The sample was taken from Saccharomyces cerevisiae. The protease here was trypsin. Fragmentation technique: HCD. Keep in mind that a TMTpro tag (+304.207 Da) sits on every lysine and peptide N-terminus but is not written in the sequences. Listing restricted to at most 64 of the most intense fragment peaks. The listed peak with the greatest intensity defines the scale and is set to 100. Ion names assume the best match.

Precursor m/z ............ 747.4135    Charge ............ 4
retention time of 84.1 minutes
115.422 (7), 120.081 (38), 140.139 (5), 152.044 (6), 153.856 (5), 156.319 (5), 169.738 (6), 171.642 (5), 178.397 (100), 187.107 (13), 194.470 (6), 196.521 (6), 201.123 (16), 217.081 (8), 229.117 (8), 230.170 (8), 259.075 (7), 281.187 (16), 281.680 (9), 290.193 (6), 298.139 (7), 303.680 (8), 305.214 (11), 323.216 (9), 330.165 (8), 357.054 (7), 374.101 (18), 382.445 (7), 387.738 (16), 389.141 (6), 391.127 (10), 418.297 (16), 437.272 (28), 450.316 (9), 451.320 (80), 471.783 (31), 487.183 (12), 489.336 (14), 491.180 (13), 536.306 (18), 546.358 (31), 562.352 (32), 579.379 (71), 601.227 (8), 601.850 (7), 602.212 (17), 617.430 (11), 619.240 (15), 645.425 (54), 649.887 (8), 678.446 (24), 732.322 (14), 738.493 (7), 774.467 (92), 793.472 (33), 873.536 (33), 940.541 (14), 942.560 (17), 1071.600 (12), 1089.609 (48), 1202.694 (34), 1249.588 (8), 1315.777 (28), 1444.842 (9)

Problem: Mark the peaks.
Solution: 451.320: y1, 579.379: y2, 290.193: y2^2, 678.446: y3, 793.472: y4, 940.541: y5, 418.297: b1, 489.336: b2, 546.358: b3, 645.425: b4, 774.467: b5, 873.536: b6, 1089.609: b8, 1202.694: b9, 1315.777: b10, 562.352: y2-NH3, 281.680: y2-NH3^2, 942.560: b7-H2O, 1071.600: b8-H2O, 617.430: a4, 187.107: internal VS, 201.123: internal VE-CO, 217.081: internal SE, 229.117: internal VE, 330.165: internal SEL, 391.127: internal QM[+15.9949]D, 491.180: internal M[+15.9949]DLD, 120.081: F immonium, 305.214: cleaved tag

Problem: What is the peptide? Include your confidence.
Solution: LAGVEVSELIQM[+15.9949]DLDLFDVQK (confidence 0.99)

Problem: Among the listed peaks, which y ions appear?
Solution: y1, y2, y3, y4 and y5.

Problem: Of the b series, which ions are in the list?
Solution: b1, b2, b3, b4, b5, b6, b8, b9 and b10.

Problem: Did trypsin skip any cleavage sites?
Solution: No site was missed.